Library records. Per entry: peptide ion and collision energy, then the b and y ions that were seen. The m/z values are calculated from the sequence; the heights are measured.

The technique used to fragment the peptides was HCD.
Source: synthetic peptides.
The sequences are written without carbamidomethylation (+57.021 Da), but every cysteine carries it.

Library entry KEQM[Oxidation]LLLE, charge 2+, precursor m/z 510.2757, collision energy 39
148.060 100 y1
258.145 6 b2
261.145 39 y2
267.123 19 b4^2
323.665 2 b5^2
386.203 14 b3
533.239 37 b4
646.323 44 b5
759.407 20 b6
872.491 2 b7

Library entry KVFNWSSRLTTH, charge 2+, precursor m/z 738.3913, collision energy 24
156.077 100 y1
228.171 11 b2
257.124 37 y2
358.172 12 y3
375.239 13 b3
471.256 5 y4
551.275 5 y9^2
610.333 8 b10^2
624.810 91 y10^2
627.357 3 y5
660.857 24 b11^2
674.344 45 y11^2
675.361 10 b5
714.389 12 y6
762.393 5 b6
801.421 45 y7
987.501 27 y8
1005.526 5 b8
1101.544 23 y9
1118.611 9 b9
1219.658 15 b10
1248.612 33 y10
1320.706 24 b11
1347.680 3 y11

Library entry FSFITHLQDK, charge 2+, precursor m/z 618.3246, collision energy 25
147.113 2 y1
235.108 33 b2
262.140 17 y2
371.198 5 y6^2
382.176 28 b3
390.198 13 y3
427.740 8 y7^2
495.260 9 b4
501.274 96 y8^2
503.282 20 y4
544.790 63 y9^2
596.308 7 b5
640.341 41 y5
733.367 7 b6
741.389 100 y6
846.451 11 b7
854.473 48 y7
974.509 9 b8
1001.541 35 y8
1088.573 15 y9
1089.536 13 b9

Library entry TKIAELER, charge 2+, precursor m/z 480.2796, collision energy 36
175.119 23 y1
230.150 24 b2
304.162 2 y2
343.234 12 b3
417.246 14 y3
429.756 3 y7^2
546.288 12 y4
617.325 73 y5
730.409 100 y6
858.504 2 y7

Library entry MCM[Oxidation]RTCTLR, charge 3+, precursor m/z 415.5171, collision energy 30
175.119 26 y1
288.203 6 y2
292.078 6 b2
389.251 10 y3
403.719 16 y6^2
477.236 42 y7^2
549.281 10 y4
557.252 100 y8^2
650.329 13 y5

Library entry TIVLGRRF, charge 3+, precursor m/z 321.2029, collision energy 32
166.086 3 y1
215.139 7 b2
268.159 5 y4^2
322.187 10 y2
324.701 24 y5^2
374.235 100 y6^2
430.777 20 y7^2
648.394 7 y5